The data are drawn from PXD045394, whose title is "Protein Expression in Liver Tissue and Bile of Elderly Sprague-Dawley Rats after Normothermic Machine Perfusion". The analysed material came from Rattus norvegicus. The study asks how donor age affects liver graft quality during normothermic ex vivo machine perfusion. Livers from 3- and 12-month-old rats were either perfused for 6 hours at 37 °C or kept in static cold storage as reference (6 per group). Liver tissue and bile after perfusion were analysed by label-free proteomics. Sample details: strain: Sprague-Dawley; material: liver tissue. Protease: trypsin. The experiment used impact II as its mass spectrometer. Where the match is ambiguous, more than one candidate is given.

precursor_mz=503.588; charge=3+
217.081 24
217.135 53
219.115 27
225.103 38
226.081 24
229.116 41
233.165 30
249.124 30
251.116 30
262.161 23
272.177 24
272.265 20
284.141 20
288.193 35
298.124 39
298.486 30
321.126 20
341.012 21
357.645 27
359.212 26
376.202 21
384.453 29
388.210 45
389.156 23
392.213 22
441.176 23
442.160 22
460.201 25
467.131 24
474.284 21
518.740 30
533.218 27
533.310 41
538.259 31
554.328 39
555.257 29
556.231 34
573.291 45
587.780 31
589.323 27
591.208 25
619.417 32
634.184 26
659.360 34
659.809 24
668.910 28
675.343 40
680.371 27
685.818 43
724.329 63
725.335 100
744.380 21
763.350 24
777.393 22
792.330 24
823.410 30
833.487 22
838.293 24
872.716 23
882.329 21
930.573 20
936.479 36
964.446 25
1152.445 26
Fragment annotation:
538.259  y4
573.291  b5
675.343  y11-NH3++
724.329  y6
823.410  y7
936.479  y8
Proposed peptides:
#1 AAMIWIVGEYAER: 90%
Mods: none
Molecular formula: C69H105N17O19S
Share of listed intensity explained: 13%